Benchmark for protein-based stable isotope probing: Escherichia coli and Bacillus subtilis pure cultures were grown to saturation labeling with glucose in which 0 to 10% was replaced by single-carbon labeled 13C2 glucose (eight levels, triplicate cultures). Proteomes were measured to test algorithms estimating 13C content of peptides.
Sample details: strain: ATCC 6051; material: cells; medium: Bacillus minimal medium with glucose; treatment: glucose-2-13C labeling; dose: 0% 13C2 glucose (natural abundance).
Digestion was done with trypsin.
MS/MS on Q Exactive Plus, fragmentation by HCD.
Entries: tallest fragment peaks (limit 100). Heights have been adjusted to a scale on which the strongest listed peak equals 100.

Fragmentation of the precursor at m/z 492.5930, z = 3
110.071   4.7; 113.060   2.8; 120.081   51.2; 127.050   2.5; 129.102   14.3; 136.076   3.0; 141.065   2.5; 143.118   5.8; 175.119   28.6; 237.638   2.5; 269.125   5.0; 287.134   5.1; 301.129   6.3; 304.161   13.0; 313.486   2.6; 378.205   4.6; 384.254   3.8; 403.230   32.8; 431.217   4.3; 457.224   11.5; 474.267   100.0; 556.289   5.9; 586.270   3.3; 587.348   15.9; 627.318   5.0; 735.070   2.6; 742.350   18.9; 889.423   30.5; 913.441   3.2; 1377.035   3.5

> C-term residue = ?
Arginine [R].

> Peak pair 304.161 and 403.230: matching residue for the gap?
Between the peaks lies a gap of 99.069, matching valine (V), for which the residue mass is 99.068.

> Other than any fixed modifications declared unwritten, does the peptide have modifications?
No modifications to list.

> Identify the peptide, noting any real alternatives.
GVYHVADFLAVER (secure)

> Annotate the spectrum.
110.071 = imm. H, 120.081 = imm. F, 129.102 = a2, 136.076 = imm. Y, 175.119 = y1, 237.638 = y4++, 287.134 = y2-NH3, 301.129 = internal YH, 304.161 = y2, 403.230 = y3, 457.224 = b4, 474.267 = y4, 556.289 = b5, 587.348 = y5, 627.318 = b6, 742.350 = b7, 889.423 = b8

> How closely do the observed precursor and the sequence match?
The calculated m/z is 492.5929, so the error is +0.2 ppm.

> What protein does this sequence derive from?
Uncharacterized protein YpgR (ypgR, P54169, Bacillus subtilis), residues 54 to 66.

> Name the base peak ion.
m/z 474.267 is y4: the last 4 residues (AVER), charge 1+.